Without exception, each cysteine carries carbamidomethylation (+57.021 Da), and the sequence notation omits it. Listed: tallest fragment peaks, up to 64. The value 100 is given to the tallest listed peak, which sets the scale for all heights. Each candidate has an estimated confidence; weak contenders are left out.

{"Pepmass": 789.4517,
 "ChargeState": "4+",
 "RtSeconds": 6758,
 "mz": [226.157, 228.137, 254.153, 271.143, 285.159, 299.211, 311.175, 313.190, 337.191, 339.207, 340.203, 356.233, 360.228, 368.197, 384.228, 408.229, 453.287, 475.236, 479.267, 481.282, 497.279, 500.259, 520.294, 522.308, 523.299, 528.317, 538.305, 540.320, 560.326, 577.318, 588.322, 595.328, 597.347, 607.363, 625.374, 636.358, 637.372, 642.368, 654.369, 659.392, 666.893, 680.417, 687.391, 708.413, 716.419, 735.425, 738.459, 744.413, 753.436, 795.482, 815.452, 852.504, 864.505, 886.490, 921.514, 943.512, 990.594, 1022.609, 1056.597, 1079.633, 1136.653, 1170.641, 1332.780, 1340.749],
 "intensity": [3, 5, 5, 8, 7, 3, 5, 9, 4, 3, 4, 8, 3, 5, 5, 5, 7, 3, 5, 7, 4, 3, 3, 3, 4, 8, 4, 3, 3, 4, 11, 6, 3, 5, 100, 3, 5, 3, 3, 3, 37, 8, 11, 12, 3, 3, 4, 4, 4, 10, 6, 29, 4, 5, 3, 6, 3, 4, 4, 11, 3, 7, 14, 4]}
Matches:
  AAQFGLVGAAGLGGLGVGGLGVPGVGGLGGIPPAAAAK (very strong, 99%)
PTMs: none | Elemental formula: C143H236N40O40 | Precursor error: +3.6 ppm | Explained intensity: 74% | Cleavages seen: 20 of 37 | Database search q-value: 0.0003 | Organism: Homo sapiens | Measured neutral mass: 3153.778 Da | Stretches of unproven order: A1-Q3, F4-G5, L15-G16, V17-V22, P23-V25, G27-L28, P33-A34, A35-K38
Assignments:
y_7 625.374
y_16++ 666.893
y_10 852.504
y_16 1332.780
b_7 687.391
y_13 1079.633
b_6 588.322
y_9 795.482
y_7++ 313.190
b_3 271.143
y_6 528.317
internal PGVGGL 481.282
internal GLGG 285.159
b_14 1170.641
b_9 815.452
b_11 943.512
internal GVPG 311.175
internal PPAAA 408.229
internal GVP 254.153
b_10 886.490
internal VGA 228.137
internal PPAAAA 479.267
internal PGVGG 368.197
internal PPAA 337.191
b_8 744.413
y_8 738.459
y_12 1022.609
b_12 1056.597
b_16 1340.749
b_5 475.236
y_4 360.228
a_6 560.326
y_13++ 540.320
a_7 659.392
a_8 716.419

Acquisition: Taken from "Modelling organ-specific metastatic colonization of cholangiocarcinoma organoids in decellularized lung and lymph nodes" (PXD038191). The sample material stems from Homo sapiens. The sample: material: decellularized lung tissue. Enzyme used for proteolysis: trypsin. Spectra from Orbitrap Fusion Lumos, fragmentation method HCD.